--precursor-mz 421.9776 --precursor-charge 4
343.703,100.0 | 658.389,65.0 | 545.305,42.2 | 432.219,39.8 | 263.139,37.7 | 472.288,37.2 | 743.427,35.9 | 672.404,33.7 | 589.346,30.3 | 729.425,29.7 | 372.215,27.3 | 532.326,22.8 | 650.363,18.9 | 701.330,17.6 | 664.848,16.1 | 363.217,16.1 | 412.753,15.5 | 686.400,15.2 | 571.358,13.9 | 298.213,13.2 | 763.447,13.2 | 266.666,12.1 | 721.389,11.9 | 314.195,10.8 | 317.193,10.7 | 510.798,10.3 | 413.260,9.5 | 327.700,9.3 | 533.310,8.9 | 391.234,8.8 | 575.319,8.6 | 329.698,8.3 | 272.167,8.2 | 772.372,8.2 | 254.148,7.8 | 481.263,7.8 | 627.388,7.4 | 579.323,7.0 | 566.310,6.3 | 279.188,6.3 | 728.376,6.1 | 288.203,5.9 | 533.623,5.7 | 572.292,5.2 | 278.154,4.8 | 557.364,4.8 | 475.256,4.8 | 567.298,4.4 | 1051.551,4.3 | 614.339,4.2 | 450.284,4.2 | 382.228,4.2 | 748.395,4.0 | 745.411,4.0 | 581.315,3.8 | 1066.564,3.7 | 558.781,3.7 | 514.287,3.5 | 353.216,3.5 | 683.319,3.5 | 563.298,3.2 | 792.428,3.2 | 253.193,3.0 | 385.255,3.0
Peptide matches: {"SGVLSDKHLEEVKPF": 0.75, "none of these": 0.25}
Precursor neutral mass: 1683.881 Da
Peak annotations: [(263.139, "y2"), (391.234, "y3"), (748.395, "y6"), (664.848, "y11++"), (721.389, "y12++"), (481.263, "y12+++"), (514.287, "y13+++"), (1066.564, "b10"), (432.219, "b12+++")]

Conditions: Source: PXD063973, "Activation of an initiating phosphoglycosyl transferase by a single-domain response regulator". The sample was taken from Myxococcus xanthus DK 1622. Recorded for this sample: strain: DK1622 background; material: cells. Proteolytic enzyme: trypsin. These are HCD spectra acquired on Orbitrap Exploris 480.